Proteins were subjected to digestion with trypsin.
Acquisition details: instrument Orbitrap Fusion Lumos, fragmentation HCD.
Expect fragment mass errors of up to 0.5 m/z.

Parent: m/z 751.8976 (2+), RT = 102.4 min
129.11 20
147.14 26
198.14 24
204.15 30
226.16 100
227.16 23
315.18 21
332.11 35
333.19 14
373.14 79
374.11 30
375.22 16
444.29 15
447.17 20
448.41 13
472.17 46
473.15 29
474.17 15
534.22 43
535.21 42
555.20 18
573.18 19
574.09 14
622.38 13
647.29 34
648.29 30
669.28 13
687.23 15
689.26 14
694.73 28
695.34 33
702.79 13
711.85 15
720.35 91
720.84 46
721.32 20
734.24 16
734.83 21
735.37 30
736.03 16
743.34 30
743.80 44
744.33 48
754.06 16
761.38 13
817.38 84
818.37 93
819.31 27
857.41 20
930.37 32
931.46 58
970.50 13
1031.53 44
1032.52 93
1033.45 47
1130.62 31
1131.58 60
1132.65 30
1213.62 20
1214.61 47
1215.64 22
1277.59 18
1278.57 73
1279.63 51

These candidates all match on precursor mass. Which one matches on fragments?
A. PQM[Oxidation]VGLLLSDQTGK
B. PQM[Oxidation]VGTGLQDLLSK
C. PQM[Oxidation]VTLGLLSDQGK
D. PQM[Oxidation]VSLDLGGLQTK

Which one? C, PQM[Oxidation]VTLGLLSDQGK.

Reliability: 99%
What each peak is: 129.11 y1-H2O, 147.14 y1, 198.14 a2, 204.15 y2, 226.16 b2, 315.18 y3-NH3, 332.11 y3, 373.14 b3, 444.29 a4, 447.17 y4, 472.17 b4, 534.22 y5, 555.20 b5-H2O, 573.18 b5, 647.29 y6, 669.28 b6-NH3, 743.80 precursor-NH3^2, 817.38 y8, 930.37 y9, 1031.53 y10, 1130.62 y11, 1277.59 y12